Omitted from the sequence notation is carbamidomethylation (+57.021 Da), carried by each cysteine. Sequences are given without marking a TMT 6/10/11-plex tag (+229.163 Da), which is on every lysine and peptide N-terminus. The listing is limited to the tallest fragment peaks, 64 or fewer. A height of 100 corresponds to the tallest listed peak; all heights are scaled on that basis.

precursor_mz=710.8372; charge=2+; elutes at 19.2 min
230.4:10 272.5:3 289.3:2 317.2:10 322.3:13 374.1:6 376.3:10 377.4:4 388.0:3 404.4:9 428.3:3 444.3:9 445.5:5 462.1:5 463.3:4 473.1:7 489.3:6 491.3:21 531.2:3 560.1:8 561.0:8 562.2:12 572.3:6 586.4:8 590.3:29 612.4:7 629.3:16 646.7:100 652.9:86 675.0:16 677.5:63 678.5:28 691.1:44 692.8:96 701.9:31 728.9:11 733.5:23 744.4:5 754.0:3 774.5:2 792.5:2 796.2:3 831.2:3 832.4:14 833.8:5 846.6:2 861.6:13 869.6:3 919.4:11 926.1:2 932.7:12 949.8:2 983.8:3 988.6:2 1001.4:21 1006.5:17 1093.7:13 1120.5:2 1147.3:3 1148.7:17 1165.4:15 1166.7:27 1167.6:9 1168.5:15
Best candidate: SSSVSPSAS[Phospho]FR
Estimated confidence: almost certain
Monoisotopic mass: 1419.6598 Da
Intensity explained: 41%
Source protein: Transducin-like enhancer protein 4 (TLE4, Q04727)
Taxon: Homo sapiens
Observed mass: 1419.660 Da
Identified fragments: 322.3 = y2 +FR, 489.3 = y3 +S[Phospho], 744.4 = y6 +PSA, 317.2 = b1 +S, 404.4 = b2 +S, 491.3 = b3 +S, 590.3 = b4 +V, 677.5 = b5 +S, 774.5 = b6 +P, 861.6 = b7 +S, 932.7 = b8 +A, 629.3 = y5-H2O, 733.5 = y7-H3PO4, 832.4 = y8-H3PO4, 919.4 = y9-H3PO4, 1006.5 = y10-H3PO4, 473.1 = b3-H2O, 572.3 = b4-H2O, 1001.4 = b9-H3PO4, 1148.7 = b10-H3PO4, 289.3 = a1, 376.3 = a2, 701.9 = p-H2O^2+, 678.5 = b5 M+1

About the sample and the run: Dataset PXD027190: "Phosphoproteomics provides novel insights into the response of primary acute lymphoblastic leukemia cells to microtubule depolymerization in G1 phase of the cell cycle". Sample origin: Homo sapiens. The sample: strain: ALL-5 primary acute lymphoblastic leukemia cells; material: cells (G1 phase, elutriated); health: acute lymphoblastic leukemia; medium: Iscove's Modified Dulbecco's Medium with supplements; extract: phosphopeptide enriched (TiO2 and Fe-NTA). The peptides result from digestion with trypsin. Mass spectrometer used: Orbitrap Fusion Lumos. Fragment masses are of low resolution, good to about 0.5 m/z.